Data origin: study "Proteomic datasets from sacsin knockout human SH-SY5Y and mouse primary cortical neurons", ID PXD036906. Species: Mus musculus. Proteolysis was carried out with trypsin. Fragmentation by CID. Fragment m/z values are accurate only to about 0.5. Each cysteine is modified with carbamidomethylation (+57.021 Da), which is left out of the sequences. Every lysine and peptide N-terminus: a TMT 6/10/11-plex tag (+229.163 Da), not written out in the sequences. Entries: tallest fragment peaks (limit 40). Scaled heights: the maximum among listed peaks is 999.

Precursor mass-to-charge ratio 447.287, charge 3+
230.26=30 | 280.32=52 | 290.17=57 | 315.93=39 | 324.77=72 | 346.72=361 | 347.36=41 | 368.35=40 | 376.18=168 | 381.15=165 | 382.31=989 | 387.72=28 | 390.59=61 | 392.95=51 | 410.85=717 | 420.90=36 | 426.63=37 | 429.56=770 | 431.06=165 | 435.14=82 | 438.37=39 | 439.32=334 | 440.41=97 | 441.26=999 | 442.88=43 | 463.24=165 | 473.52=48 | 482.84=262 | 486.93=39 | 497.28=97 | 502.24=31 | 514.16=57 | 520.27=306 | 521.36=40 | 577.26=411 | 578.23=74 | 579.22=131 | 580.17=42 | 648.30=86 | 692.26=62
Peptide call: HLVLAGGSK [0.99]
Modifications: only the fixed ones; Monoisotopic mass: 1338.8389 Da; Matched intensity: 76%; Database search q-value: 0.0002; Source protein: Transcription elongation factor SPT5 (Supt5h, O55201); Residues: 640-648; Measured neutral mass: 1338.839 Da; Order taken from the database: H1-L2
What each peak is: b3 2+ 290.17, y5 2+ 324.77, b4 2+ 346.72, y1 376.18, y6 2+ 381.15, b5 2+ 382.31, b6 2+ 410.85, y7 2+ 431.06, b7 2+ 439.32, p-H2O 3+ 441.26, y2 463.24, b8 2+ 482.84, y3-H2O 502.24, y3 520.27, y3 iso1 521.36, y4 577.26, y4 iso1 578.23, b3 579.22, b3 iso1 580.17, y5 648.30